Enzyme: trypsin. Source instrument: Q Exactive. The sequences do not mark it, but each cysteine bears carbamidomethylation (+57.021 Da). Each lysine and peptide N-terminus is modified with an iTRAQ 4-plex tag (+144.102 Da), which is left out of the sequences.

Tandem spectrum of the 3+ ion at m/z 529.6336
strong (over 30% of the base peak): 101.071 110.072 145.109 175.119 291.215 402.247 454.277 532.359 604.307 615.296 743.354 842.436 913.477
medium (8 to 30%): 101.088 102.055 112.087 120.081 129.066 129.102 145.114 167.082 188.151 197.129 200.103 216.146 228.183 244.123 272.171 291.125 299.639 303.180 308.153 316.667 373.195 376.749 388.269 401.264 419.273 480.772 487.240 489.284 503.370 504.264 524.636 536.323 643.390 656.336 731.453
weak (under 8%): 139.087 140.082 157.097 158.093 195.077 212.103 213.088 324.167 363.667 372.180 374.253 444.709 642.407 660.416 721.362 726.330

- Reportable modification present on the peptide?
  No, none to report.

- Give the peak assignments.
  * 101.07 = immonium Q
* 145.11 = intact tag
* 291.22 = y1
* 373.20 = b2
* 401.26 = y2-H2O
* 402.25 = y2-NH3
* 419.27 = y2
* 487.24 = b3
* 532.36 = y3
* 615.30 = b4
* 642.41 = y4-H2O
* 643.39 = y4-NH3
* 660.42 = y4
* 726.33 = b5-NH3
* 731.45 = y5
* 743.35 = b5

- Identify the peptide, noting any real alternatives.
  NNNQQLAQLQK
Certainty: very strong

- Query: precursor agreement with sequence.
  Taking 529.6333 as the calculated m/z, the error equals +0.6 ppm.

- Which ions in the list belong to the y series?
  y1, y2, y3, y4 and y5.

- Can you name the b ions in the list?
  b2, b3, b4 and b5.

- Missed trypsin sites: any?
  No.